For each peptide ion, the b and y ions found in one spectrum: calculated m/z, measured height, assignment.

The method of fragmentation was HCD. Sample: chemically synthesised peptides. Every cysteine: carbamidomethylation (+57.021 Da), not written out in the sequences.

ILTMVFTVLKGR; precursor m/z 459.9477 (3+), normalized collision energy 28
175.119 11 y1+
227.175 34 b2+
232.140 6 y2+
360.235 9 y3+
410.756 18 y7++
460.290 57 y8++
473.319 21 y4+
525.810 22 y9++
572.388 9 y5+
576.334 100 y10++
632.876 28 y11++
673.436 25 y6+
820.504 57 y7+
919.572 27 y8+

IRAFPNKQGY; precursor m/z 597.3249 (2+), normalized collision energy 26
182.081 10 y1+
239.103 7 y2+
270.192 6 b2+
341.230 3 b3+
367.161 20 y3+
414.248 7 b7++
478.277 74 b8++
488.298 50 b4+
495.256 9 y4+
506.788 41 b9++
540.783 2 y9++
585.351 3 b5+
609.299 3 y5+
699.394 28 b6+
706.352 22 y6+
827.489 100 b7+
853.420 2 y7+
924.457 6 y8+
955.547 4 b8+

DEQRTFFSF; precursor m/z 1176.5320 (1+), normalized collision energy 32
245.077 11 b2+
253.118 4 y2+
373.135 13 b3+
400.187 4 y3+
529.237 30 b4+
547.255 5 y4+
630.284 8 b5+
777.353 7 b6+
804.404 7 y6+
924.421 8 b7+
932.462 90 y7+
1011.453 14 b8+
1061.505 100 y8+

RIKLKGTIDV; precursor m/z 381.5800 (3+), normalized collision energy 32
118.086 100 y1+
233.113 29 y2+
270.192 10 b2+
320.237 23 b5++
348.748 12 b6++
398.287 18 b3+
399.271 57 b7++
455.813 35 b8++
511.371 18 b4+
513.327 30 b9++
639.466 32 b5+
696.488 12 b6+
797.536 17 b7+